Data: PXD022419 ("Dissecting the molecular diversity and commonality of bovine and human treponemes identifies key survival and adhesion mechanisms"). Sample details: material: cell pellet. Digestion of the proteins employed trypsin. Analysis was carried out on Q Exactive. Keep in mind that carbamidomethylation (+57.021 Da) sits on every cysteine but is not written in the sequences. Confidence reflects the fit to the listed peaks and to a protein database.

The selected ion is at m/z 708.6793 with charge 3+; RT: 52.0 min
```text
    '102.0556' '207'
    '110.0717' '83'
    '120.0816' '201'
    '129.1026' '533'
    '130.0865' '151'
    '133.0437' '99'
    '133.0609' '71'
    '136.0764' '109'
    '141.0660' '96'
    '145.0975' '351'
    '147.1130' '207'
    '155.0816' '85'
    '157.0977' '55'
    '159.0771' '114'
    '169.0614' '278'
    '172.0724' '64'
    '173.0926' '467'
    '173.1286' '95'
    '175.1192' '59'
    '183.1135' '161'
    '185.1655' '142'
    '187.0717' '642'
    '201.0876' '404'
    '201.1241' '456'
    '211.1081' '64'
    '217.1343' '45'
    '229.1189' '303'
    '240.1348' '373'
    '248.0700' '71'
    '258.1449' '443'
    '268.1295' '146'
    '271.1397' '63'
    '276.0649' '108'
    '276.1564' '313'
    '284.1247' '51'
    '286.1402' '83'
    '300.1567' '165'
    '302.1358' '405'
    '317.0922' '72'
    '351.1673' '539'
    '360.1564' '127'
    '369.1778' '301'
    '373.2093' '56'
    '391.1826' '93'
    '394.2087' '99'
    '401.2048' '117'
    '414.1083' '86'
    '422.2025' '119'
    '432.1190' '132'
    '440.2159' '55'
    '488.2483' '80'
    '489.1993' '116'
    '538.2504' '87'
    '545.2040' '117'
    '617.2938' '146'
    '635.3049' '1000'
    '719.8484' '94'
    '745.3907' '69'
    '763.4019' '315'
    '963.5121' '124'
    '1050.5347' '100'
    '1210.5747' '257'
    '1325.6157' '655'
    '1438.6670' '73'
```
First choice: EGVTAEVIDCSSIKPFDEK, 99%
Mods: only the fixed ones; Mass error: +3.2 ppm; Cleavages seen: 13 of 18; Order taken from the database: E1-G2, T4-V7, S12-I13
Labelled peaks:
```text
    '102.0556' '207' a1
    '110.0717' '83' unassigned
    '120.0816' '201' immonium F
    '129.1026' '533' y1-H2O
    '130.0865' '151' y1-NH3
    '133.0437' '99' immonium C(cam)
    '133.0609' '71' unassigned
    '136.0764' '109' unassigned
    '141.0660' '96' unassigned
    '145.0975' '351' TA-CO internal
    '147.1130' '207' y1
    '155.0816' '85' TA-H2O internal
    '157.0977' '55' GV internal
    '159.0771' '114' a2
    '169.0614' '278' b2-H2O
    '172.0724' '64' unassigned
    '173.0926' '467' TA internal
    '173.1286' '95' VT-CO internal
    '175.1192' '59' unassigned
    '183.1135' '161' VT-H2O internal
    '185.1655' '142' unassigned
    '187.0717' '642' b2
    '201.0876' '404' AE internal
    '201.1241' '456' VT internal
    '211.1081' '64' EV-H2O internal
    '217.1343' '45' unassigned
    '229.1189' '303' EV internal
    '240.1348' '373' unassigned
    '248.0700' '71' CS internal
    '258.1449' '443' a3
    '268.1295' '146' b3-H2O
    '271.1397' '63' unassigned
    '276.0649' '108' DC internal
    '276.1564' '313' y2
    '284.1247' '51' TAE-H2O internal
    '286.1402' '83' b3
    '300.1567' '165' AEV internal
    '302.1358' '405' TAE internal
    '317.0922' '72' unassigned
    '351.1673' '539' unassigned
    '360.1564' '127' PFD internal
    '369.1778' '301' b4-H2O
    '373.2093' '56' unassigned
    '391.1826' '93' y3
    '394.2087' '99' unassigned
    '401.2048' '117' VTAE internal
    '414.1083' '86' unassigned
    '422.2025' '119' unassigned
    '432.1190' '132' unassigned
    '440.2159' '55' b5-H2O
    '488.2483' '80' KPFD internal
    '489.1993' '116' PFDE internal
    '538.2504' '87' y4
    '545.2040' '117' unassigned
    '617.2938' '146' y5-H2O
    '635.3049' '1000' y5
    '719.8484' '94' y12++
    '745.3907' '69' y6-H2O
    '763.4019' '315' y6
    '963.5121' '124' y8
    '1050.5347' '100' y9
    '1210.5747' '257' y10
    '1325.6157' '655' y11
    '1438.6670' '73' unassigned
```